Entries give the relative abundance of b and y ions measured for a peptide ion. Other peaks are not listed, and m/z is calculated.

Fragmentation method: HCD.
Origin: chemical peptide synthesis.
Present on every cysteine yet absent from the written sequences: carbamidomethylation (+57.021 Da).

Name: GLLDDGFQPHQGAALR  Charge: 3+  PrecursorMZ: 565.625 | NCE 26
171.113 183 b(2)
175.119 30 y(1)
284.197 81 b(3)
359.240 17 y(3)
376.712 47 y(7)++
399.224 34 b(4)
425.238 198 y(8)++
487.299 55 y(5)
489.267 60 y(9)++
514.251 7 b(5)
562.802 62 y(10)++
591.312 315 y(11)++
615.357 65 y(6)
648.826 519 y(12)++
706.339 999 y(13)++
752.416 38 y(7)
762.881 621 y(14)++
849.469 383 y(8)
977.528 32 y(9)

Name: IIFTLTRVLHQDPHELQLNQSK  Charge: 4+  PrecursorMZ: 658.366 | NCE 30
147.113 75 y(1)
227.175 262 b(2)
234.145 55 y(2)
362.203 32 y(3)
374.244 22 b(3)
475.292 22 b(4)
476.246 60 y(4)
548.791 119 y(9)++
589.330 65 y(5)
597.317 999 y(10)++
681.696 47 y(17)+++
717.389 65 y(6)
718.860 27 y(12)++
719.414 311 b(12)++
753.073 140 y(19)+++
787.390 52 y(13)++
802.096 979 y(20)+++
830.473 74 y(7)
836.470 34 b(14)++
839.791 161 y(21)+++
959.516 104 y(8)
1022.040 26 y(17)++
1057.677 37 b(9)
1096.575 21 y(9)
1193.627 57 y(10)

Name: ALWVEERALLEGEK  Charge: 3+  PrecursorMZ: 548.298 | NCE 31
147.113 78 y(1)
185.128 143 b(2)
276.155 14 y(2)
288.155 3 y(5)++
333.177 102 y(3)
344.697 1 y(6)++
371.208 34 b(3)
442.735 3 b(7)++
458.267 16 y(8)++
462.219 42 y(4)
470.276 4 b(4)
522.788 97 y(9)++
575.304 38 y(5)
587.309 237 y(10)++
599.319 3 b(5)
636.843 521 y(11)++
688.388 13 y(6)
729.883 999 y(12)++
759.425 9 y(7)
786.425 32 y(13)++
884.462 17 b(7)
915.526 5 y(8)
955.500 2 b(8)
1044.568 9 y(9)
1173.611 22 y(10)
1272.679 5 y(11)

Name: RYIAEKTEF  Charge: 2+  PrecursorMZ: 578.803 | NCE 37
166.086 215 y(1)
295.129 27 y(2)
320.172 56 b(2)
381.219 20 b(6)++
396.177 20 y(3)
431.743 328 b(7)++
433.256 188 b(3)
496.264 191 b(8)++
504.293 340 b(4)
524.271 38 y(4)
633.336 999 b(5)
653.314 9 y(5)
724.351 11 y(6)
761.430 790 b(6)
862.478 87 b(7)
991.521 38 b(8)